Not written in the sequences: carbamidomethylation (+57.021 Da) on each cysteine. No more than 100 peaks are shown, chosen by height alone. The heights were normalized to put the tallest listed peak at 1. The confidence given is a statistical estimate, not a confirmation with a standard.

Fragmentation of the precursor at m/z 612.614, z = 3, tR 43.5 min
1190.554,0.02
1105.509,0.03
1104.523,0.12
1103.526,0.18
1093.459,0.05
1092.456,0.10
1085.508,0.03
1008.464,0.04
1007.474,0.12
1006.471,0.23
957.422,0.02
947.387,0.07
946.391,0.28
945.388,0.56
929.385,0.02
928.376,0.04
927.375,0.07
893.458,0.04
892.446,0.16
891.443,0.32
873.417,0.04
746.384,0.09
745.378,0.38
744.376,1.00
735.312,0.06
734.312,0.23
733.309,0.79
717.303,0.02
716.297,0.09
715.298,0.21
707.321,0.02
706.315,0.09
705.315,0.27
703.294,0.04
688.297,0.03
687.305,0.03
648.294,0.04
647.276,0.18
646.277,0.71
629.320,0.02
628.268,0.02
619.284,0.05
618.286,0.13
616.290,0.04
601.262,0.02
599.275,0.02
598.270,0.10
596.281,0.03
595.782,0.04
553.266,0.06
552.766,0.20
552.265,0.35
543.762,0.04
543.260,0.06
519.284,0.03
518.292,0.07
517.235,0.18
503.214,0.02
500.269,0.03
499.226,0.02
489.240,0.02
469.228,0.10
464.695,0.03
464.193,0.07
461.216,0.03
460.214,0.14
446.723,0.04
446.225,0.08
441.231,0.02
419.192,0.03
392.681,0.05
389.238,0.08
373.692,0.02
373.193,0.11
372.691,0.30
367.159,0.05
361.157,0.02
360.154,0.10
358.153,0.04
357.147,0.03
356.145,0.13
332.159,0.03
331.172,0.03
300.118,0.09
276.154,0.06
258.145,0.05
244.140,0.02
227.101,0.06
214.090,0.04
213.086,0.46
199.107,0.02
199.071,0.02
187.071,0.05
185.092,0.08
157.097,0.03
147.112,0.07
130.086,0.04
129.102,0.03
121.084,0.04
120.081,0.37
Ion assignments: imm(F) = 120.081 | imm(F) isotope = 121.084 | y1-H2O = 129.102 | y1-NH3 = 130.086 | y1 = 147.112 | int(SP-CO) = 157.097 | int(SP) = 185.092 | int(EG) = 187.071 | int(PE-CO) = 199.107 | int(PD) = 213.086 | int(PD) isotope = 214.090 | int(PE) = 227.101 | b2 = 244.140 | y2-H2O = 258.145 | y2 = 276.154 | int(SPD) = 300.118 | b3 = 331.172 | int(PEE) = 356.145 | int(PEE) isotope = 357.147 | b7-H2O^2+ = 358.153 | int(PDF) = 360.154 | int(PDF) isotope = 361.157 | b7^2+ = 367.159 | y6^2+ = 372.691 | y6^2+ isotope = 373.193 | y6^2+ 2nd isotope = 373.692 | y3 = 389.238 | y7^2+ = 446.225 | y7^2+ isotope = 446.723 | b4 = 460.214 | b4 isotope = 461.216 | b9-H2O^2+ = 464.193 | b9-H2O^2+ isotope = 464.695 | int(PEEL) = 469.228 | a5 = 489.240 | b5-H2O = 499.226 | y4-H2O = 500.269 | int(FPEE) = 503.214 | b5 = 517.235 | y9-H2O^2+ = 543.260 | y9-H2O^2+ isotope = 543.762 | y9^2+ = 552.265 | y9^2+ isotope = 552.766 | y9^2+ 2nd isotope = 553.266 | y10^2+ = 595.782 | y10^2+ isotope = 596.281 | int(PEELE) = 598.270 | int(PEELE) isotope = 599.275 | a6 = 618.286 | a6 isotope = 619.284 | b6-H2O = 628.268 | b6 = 646.277 | b6 isotope = 647.276 | a7 = 705.315 | a7 isotope = 706.315 | a7 2nd isotope = 707.321 | b7-H2O = 715.298 | b7-H2O isotope = 716.297 | b7-H2O 2nd isotope = 717.303 | b7 = 733.309 | b7 isotope = 734.312 | b7 2nd isotope = 735.312 | y6 = 744.376 | y6 isotope = 745.378 | y6 2nd isotope = 746.384 | y7 = 891.443 | y7 isotope = 892.446 | b9-H2O = 927.375 | b9-H2O isotope = 928.376 | b9-H2O 2nd isotope = 929.385 | b9 = 945.388 | b9 isotope = 946.391 | b9 2nd isotope = 947.387 | y8 = 1006.471 | y8 isotope = 1007.474 | y9-H2O = 1085.508 | b10 = 1092.456 | b10 isotope = 1093.459 | y9 = 1103.526 | y9 isotope = 1104.523 | y10 = 1190.554
Best match: RSSEGESPDFPEELEK 99%
Modified residues: none; Molecular formula: C77H118N20O32; Share of listed intensity explained: 94%; Source protein: VIP peptides (VIP, P01282); Location: 155-170; Neutral mass: 1834.820 Da

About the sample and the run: The sample under study is from Homo sapiens. For digestion, trypsin was used. The fragments were produced by HCD.